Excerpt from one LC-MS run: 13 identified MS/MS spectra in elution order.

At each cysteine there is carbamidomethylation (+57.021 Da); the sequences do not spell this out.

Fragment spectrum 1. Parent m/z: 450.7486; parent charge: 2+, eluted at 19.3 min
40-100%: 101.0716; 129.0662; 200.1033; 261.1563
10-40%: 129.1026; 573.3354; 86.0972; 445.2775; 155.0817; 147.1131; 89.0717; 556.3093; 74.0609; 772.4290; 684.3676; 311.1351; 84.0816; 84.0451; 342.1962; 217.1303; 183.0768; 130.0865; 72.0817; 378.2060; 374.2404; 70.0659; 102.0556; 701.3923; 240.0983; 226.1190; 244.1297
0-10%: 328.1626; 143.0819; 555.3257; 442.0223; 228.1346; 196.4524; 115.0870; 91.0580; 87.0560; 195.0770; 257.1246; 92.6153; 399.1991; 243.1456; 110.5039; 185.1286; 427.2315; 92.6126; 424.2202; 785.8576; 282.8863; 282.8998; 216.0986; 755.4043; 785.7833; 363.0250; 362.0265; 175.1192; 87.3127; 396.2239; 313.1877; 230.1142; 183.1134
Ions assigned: 84.0451 [imm Q-NH3]; 84.0816 [imm K-NH3]; 86.0972 [imm L/I]; 87.0560 [imm N]; 101.0716 [a2]; 115.0870 [internal AA-CO]; 129.0662 [b2]; 129.1026 [y1-H2O]; 130.0865 [y1-NH3]; 143.0819 [internal AA]; 147.1131 [y1]; 185.1286 [internal AL]; 200.1033 [b3]; 228.1346 [internal LN]; 243.1456 [y2-H2O]; 244.1297 [y2-NH3]; 257.1246 [internal QQ]; 261.1563 [y2]; 311.1351 [b4-NH3]; 313.1877 [internal QAL]; 328.1626 [b4]; 374.2404 [y3]; 378.2060 [y7-NH3++]; 399.1991 [internal AAQQ]; 427.2315 [internal QALN]; 445.2775 [y4]; 556.3093 [y5-NH3]; 573.3354 [y5]; 684.3676 [y6-NH3]; 701.3923 [y6]; 755.4043 [y7-NH3]; 772.4290 [y7]
Top candidate: GAAQQALNK [almost certain]

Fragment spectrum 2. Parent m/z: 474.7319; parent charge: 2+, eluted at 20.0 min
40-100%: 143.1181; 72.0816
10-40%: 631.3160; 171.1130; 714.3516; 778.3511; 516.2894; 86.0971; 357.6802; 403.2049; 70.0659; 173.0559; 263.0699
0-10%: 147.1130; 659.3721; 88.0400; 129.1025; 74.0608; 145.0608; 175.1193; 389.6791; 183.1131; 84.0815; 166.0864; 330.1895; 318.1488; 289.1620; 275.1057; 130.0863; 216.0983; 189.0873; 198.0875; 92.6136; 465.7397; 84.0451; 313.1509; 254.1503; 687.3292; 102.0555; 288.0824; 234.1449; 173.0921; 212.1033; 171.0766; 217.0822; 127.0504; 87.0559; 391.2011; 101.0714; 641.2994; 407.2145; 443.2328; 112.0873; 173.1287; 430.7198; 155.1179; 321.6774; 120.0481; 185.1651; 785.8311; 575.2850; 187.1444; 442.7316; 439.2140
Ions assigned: 72.0816 [imm V]; 86.0971 [imm L/I]; 87.0559 [imm N]; 88.0400 [imm D]; 112.0873 [imm R-NH3]; 143.1181 [a2]; 171.1130 [b2]; 175.1193 [y1]; 254.1503 [b3-CH4SO]; 263.0699 [internal M[+15.9949]D]; 289.1620 [y2]; 318.1488 [b3]; 357.6802 [y6-CH4SO++]; 389.6791 [y6++]; 403.2049 [y3]; 407.2145 [y7-CH4SO++]; 439.2140 [y7++]; 442.7316 [p-CH4SO++]; 443.2328 [p-CH4SO++ M+1]; 516.2894 [y4]; 631.3160 [y5]; 714.3516 [y6-CH4SO]; 778.3511 [y6]
Top candidate: AVM[+15.9949]DLNNR [almost certain]

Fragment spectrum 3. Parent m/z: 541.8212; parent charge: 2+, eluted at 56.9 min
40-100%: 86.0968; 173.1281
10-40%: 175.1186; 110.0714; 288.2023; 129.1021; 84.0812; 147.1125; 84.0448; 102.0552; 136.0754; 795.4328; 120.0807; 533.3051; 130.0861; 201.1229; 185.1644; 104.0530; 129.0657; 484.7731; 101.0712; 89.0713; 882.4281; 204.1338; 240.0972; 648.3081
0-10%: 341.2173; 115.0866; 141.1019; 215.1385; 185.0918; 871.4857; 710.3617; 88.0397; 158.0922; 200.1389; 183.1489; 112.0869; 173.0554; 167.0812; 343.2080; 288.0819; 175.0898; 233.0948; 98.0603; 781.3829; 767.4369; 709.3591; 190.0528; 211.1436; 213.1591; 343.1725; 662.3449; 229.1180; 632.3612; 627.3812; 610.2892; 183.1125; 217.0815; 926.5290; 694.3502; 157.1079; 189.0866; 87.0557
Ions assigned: 84.0448 [imm E-H2O]; 86.0968 [imm L/I]; 102.0552 [imm E]; 112.0869 [imm R-NH3]; 157.1079 [y1-H2O]; 158.0922 [y1-NH3]; 175.1186 [y1]; 288.2023 [y2]; 343.1725 [b3]; 533.3051 [p-NH3++]; 627.3812 [y5]; 767.4369 [a7]; 795.4328 [b7]; 926.5290 [y8]
Top candidate: RGEIPLELR [almost certain]

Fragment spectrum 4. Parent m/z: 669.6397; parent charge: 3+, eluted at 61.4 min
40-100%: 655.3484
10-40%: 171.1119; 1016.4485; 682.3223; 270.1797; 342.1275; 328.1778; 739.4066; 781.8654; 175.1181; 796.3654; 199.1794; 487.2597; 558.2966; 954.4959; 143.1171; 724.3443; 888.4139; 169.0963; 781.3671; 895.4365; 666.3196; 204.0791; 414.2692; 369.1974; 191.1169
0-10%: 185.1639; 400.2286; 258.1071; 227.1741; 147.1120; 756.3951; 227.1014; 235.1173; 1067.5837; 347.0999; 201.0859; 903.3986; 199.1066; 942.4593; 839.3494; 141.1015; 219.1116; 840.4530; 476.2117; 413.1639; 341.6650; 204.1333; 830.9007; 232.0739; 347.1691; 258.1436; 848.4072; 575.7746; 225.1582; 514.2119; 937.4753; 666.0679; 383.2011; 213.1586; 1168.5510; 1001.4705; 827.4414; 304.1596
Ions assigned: 175.1181 [y1]; 191.1169 [a2]; 219.1116 [b2]; 328.1778 [y6++]; 342.1275 [internal PED]; 347.1691 [b3]; 383.2011 [y3-NH3]; 400.2286 [y3]; 413.1639 [internal PEDA]; 476.2117 [b4]; 487.2597 [y4]; 514.2119 [internal PEDAT]; 558.2966 [y5]; 575.7746 [y11-H2O++]; 655.3484 [y6]; 756.3951 [y7]; 839.3494 [b7]; 942.4593 [y9]; 1168.5510 [y11]
Top candidate: AFQEYAEPEDATPASPQR [almost certain]

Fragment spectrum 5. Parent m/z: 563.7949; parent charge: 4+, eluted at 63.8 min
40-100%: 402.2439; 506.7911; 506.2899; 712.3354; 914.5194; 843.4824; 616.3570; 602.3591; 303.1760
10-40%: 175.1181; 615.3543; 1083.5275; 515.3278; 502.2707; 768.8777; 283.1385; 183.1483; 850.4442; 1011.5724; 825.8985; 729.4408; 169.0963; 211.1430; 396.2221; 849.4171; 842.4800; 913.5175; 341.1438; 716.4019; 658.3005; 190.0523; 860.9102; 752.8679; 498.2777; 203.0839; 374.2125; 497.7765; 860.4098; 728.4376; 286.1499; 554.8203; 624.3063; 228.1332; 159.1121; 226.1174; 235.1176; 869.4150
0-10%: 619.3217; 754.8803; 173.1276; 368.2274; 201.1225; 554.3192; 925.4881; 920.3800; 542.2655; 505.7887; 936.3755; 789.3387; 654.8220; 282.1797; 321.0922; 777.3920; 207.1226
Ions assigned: 175.1181 [y1]; 286.1499 [y2-NH3]; 303.1760 [y2]; 341.1438 [internal PQD]; 402.2439 [y3]; 515.3278 [y4]; 542.2655 [b10++]; 602.3591 [y5]; 624.3063 [b6]; 654.8220 [b12++]; 712.3354 [b13++]; 716.4019 [y6]; 768.8777 [b14++]; 825.8985 [b15++]; 849.4171 [b8]; 860.4098 [b16-H2O++]; 860.9102 [b16-H2O++ M+1]; 869.4150 [b16++]; 1083.5275 [b10]
Top candidate: GPDRPTPQPHPQDLNSLVQR [almost certain]

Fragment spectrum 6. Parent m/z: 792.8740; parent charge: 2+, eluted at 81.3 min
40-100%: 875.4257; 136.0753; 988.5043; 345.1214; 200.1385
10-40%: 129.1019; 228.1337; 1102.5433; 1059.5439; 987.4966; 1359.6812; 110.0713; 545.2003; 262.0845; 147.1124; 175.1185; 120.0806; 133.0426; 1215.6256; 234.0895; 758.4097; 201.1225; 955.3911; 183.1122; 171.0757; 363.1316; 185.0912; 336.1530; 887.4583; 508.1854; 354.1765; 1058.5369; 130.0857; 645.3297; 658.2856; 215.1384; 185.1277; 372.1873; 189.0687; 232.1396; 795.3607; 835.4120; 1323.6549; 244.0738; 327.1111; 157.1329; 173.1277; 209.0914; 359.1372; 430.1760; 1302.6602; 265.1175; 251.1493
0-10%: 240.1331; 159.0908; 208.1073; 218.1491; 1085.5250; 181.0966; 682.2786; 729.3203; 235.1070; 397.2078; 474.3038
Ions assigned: 129.1019 [y1-H2O]; 130.0857 [y1-NH3]; 133.0426 [a1]; 136.0753 [imm Y]; 147.1124 [y1]; 200.1385 [y2-H2O]; 201.1225 [y2-NH3]; 218.1491 [y2]; 234.0895 [a2]; 244.0738 [b2-H2O]; 262.0845 [b2]; 336.1530 [internal TYA]; 345.1214 [b3-H2O]; 359.1372 [internal PCT]; 363.1316 [b3]; 430.1760 [internal PCTA]; 508.1854 [b4-H2O]; 545.2003 [internal PCTAD]; 658.2856 [internal PCTADL]; 875.4257 [y8]; 988.5043 [y9]; 1059.5439 [y10]; 1323.6549 [y12]
Top candidate: CTTYALPCTADLAK [almost certain]

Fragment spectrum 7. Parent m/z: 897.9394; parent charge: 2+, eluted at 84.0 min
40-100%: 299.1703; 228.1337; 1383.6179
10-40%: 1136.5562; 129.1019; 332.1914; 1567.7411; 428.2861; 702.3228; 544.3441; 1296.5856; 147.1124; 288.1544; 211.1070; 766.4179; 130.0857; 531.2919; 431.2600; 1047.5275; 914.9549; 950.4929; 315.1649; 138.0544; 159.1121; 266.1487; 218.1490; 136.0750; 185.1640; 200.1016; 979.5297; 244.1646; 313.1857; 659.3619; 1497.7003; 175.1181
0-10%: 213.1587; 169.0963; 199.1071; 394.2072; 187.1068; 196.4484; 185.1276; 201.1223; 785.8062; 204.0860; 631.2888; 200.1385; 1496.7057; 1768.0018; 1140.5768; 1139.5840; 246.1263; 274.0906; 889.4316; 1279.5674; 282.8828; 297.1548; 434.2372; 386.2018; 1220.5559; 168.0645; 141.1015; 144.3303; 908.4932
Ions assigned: 175.1181 [y1]; 288.1544 [internal ISS]; 299.1703 [b3]; 1279.5674 [y11-NH3]; 1296.5856 [y11]; 1383.6179 [y12]; 1496.7057 [y13]; 1497.7003 [y13 M+1]
Top candidate: ANIISSCSPM[+15.9949]TLLSER [highly likely]

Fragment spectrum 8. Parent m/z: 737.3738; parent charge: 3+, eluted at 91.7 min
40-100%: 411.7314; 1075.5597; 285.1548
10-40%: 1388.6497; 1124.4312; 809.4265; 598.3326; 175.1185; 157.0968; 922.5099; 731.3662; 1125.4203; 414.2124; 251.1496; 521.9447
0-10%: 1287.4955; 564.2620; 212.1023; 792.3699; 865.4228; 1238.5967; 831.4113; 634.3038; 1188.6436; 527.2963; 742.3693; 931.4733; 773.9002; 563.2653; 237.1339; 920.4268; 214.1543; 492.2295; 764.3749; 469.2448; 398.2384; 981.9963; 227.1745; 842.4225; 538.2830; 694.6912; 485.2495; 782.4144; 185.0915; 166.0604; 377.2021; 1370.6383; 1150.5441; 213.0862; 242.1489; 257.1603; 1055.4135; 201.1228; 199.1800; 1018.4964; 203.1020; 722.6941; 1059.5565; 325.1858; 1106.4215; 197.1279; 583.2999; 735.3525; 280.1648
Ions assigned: 175.1185 [y1]; 203.1020 [a2]; 213.0862 [b2-H2O]; 411.7314 [y6++]; 469.2448 [y7++]; 583.2999 [y9++]; 731.3662 [p-H2O+++]; 773.9002 [y12-NH3++]; 782.4144 [y12++]; 831.4113 [y13-NH3++]; 931.4733 [y15-NH3++]; 981.9963 [y16-NH3++]; 1018.4964 [b17++]; 1370.6383 [b12-H2O]; 1388.6497 [b12]
Top candidate: ETTSLDLREVEDYRNTLR [highly likely]

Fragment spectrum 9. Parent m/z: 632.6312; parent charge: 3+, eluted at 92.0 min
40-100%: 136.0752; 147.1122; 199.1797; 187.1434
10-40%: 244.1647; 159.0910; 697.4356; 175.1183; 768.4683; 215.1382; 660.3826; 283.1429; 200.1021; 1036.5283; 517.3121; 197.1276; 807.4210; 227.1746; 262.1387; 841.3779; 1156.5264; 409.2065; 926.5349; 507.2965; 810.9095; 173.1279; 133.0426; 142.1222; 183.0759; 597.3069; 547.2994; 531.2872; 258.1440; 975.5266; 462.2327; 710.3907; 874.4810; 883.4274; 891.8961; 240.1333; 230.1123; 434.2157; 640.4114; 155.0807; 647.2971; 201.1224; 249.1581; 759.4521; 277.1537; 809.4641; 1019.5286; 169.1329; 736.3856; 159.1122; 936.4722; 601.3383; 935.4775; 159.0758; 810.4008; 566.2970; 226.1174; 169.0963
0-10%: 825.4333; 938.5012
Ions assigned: 136.0752 [imm Y]; 147.1122 [y1]; 187.1434 [a2]; 197.1276 [b2-H2O]; 215.1382 [b2]; 262.1387 [y2]; 409.2065 [y3]; 647.2971 [y11++]; 841.3779 [y15++]; 891.8961 [y16++]; 1156.5264 [y10]
Top candidate: ITASETHGPMGEYLFDK [highly likely]

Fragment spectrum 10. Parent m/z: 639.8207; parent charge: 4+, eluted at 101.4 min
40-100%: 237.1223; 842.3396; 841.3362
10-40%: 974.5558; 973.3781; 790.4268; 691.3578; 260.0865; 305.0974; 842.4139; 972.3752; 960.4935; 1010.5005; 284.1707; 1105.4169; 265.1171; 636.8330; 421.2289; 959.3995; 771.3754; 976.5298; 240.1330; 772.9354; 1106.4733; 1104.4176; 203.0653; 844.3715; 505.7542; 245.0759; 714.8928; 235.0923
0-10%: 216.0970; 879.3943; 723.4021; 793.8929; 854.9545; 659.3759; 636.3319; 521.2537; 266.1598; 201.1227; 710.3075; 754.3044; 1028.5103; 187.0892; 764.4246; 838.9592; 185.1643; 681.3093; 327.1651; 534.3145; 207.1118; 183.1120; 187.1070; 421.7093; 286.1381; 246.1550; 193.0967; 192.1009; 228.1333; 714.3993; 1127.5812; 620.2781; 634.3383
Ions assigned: 237.1223 [a2]; 260.0865 [internal SDG]; 265.1171 [b2]; 266.1598 [y2-H2O]; 284.1707 [y2]; 286.1381 [internal DGL]; 421.2289 [y3]; 534.3145 [y4]; 659.3759 [y11++]; 714.3993 [y12-H2O++]; 714.8928 [y12-NH3++]; 723.4021 [y12++]; 764.4246 [y6]; 772.9354 [y13++]; 960.4935 [y16++]; 974.5558 [y8]
Top candidate: TYSDGLDEMVQSQKPLMVIHHK [highly likely]

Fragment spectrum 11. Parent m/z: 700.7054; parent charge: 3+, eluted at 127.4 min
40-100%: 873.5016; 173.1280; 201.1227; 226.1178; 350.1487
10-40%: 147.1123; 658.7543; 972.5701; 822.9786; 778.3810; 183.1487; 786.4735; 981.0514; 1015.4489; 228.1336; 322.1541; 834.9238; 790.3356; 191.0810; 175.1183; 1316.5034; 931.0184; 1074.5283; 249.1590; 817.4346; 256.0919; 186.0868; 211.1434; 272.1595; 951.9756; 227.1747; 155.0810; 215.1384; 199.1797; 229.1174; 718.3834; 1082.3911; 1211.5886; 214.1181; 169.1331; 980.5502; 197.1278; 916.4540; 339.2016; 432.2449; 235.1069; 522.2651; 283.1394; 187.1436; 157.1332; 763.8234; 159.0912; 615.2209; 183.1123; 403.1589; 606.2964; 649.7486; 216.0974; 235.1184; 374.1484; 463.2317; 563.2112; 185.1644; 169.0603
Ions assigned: 147.1123 [y1]; 201.1227 [y2-NH3]; 216.0974 [internal SGA]; 228.1336 [b2]; 339.2016 [internal PQL]; 432.2449 [y4]; 786.4735 [y8]; 790.3356 [b7]; 873.5016 [y9]; 972.5701 [y10]; 1015.4489 [b9]
Top candidate: VQCSLSDPQLVSGALIDVAK [highly likely]

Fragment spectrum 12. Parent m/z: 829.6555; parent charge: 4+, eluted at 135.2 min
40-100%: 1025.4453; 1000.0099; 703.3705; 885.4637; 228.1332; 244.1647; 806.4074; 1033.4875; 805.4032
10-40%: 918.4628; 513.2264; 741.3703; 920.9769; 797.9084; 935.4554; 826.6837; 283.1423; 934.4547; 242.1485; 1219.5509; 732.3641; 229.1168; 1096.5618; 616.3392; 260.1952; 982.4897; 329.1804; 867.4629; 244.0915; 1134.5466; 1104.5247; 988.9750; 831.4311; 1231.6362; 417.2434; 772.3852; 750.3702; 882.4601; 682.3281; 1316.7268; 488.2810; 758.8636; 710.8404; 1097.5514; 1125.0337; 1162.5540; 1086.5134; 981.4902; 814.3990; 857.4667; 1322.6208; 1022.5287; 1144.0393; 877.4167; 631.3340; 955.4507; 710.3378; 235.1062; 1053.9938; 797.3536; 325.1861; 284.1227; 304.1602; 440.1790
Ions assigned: 229.1168 [b2]; 304.1602 [y2]; 417.2434 [y3]; 488.2810 [y4]; 616.3392 [y5]; 703.3705 [y6]; 741.3703 [b14-H2O++]; 750.3702 [b14++]; 797.9084 [b15-H2O++]; 814.3990 [y7-NH3]; 831.4311 [y7]; 918.4628 [y8]; 920.9769 [b17++]; 1033.4875 [y9]; 1086.5134 [y10-H2O]; 1104.5247 [y10]; 1219.5509 [y11]
Top candidate: EVDVSPEHLLHAATLIDQQDADSQSQALER [highly likely]

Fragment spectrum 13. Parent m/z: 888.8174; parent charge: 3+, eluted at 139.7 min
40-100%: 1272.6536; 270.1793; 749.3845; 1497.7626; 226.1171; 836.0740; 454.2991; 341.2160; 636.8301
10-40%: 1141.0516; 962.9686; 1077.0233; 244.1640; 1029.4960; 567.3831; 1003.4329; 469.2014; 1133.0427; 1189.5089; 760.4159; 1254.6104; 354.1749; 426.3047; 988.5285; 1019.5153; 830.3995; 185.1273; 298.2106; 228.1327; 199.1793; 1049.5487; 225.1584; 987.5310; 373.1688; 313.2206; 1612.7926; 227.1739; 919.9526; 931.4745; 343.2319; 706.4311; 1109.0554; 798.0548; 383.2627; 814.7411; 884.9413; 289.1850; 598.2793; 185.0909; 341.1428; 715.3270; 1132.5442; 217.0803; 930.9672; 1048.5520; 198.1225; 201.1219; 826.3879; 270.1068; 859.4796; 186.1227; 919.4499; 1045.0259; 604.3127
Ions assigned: 226.1171 [internal PGA]; 244.1640 [y2]; 270.1068 [internal DPG]; 270.1793 [b3]; 298.2106 [internal LIA]; 341.1428 [internal DPGA]; 373.1688 [internal DTGV]; 383.2627 [b4]; 426.3047 [a5]; 454.2991 [b5]; 567.3831 [b6]; 636.8301 [y12++]; 749.3845 [y15++]; 760.4159 [y7]; 859.4796 [y8]; 884.9413 [y18++]; 987.5310 [y9]; 988.5285 [y9 M+1]; 1272.6536 [y12]; 1497.7626 [y15]; 1612.7926 [y16]
Top candidate: GVLIAILDTGVDPGAPGMQVTTEGKPK [highly likely]

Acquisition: The sample analysed here came from Sparus aurata. Recorded for this sample: material: skin mucus; treatment: hypoxia. Digestion of the proteins employed trypsin. The peptides were measured on Q Exactive.